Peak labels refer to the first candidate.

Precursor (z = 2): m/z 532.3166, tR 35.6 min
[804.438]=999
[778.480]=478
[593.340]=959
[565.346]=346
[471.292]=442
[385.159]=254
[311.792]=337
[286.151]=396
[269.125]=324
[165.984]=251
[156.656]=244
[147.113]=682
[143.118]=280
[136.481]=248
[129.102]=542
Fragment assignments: b7 804.438; b5 593.340; y1 147.113; y1-18 129.102; y7 778.480; y4 471.292; b2 286.151; a5 565.346; b2-17 269.125
Hits:
* ERPPLPNLK (0.99)
Modifications: none | Chemical formula: C48H82N14O13 | Theoretical neutral mass: 1062.6186 Da | Precursor mass error: +0.1 ppm | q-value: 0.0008 | Protein: Protein diaphanous homolog 3 (DIAPH3, Q9NSV4) | Precursor neutral mass: 1062.619 Da

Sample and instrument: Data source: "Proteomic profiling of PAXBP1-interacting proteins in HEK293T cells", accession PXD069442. The sample derives from Homo sapiens. Sample details: strain: HEK293T; material: cells; extract: in-gel tryptic digest of gel slices. Protease used: trypsin. Fragmentation: HCD; instrument: Orbitrap Fusion.